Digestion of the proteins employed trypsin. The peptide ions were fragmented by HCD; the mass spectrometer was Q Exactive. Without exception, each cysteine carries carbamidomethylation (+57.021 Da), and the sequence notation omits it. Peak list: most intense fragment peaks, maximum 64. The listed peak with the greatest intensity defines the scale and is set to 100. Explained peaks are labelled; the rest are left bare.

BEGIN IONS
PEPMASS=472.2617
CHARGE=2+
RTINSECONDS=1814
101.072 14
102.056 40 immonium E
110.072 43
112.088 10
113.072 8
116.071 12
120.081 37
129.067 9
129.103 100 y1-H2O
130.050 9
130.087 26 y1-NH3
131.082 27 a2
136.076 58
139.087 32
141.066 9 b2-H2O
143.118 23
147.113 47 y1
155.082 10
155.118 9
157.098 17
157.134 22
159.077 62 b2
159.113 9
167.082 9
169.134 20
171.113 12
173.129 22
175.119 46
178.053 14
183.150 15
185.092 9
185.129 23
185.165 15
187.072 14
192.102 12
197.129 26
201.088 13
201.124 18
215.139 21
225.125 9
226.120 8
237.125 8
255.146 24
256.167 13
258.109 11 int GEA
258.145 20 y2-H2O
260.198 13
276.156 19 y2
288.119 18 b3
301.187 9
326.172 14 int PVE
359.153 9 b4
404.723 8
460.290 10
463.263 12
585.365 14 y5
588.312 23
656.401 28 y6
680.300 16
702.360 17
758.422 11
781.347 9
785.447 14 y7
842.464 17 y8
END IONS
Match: TGEALPVEK
Est. probability: 99%
Other contenders: none
Elemental formula: C41H70N10O15 | Precursor mass error: +7.0 ppm | Share of listed intensity explained: 37% | Cleavages seen: 6 of 8 | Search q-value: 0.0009 | Neutral mass: 942.509 Da | Termini: one end was not made by the enzyme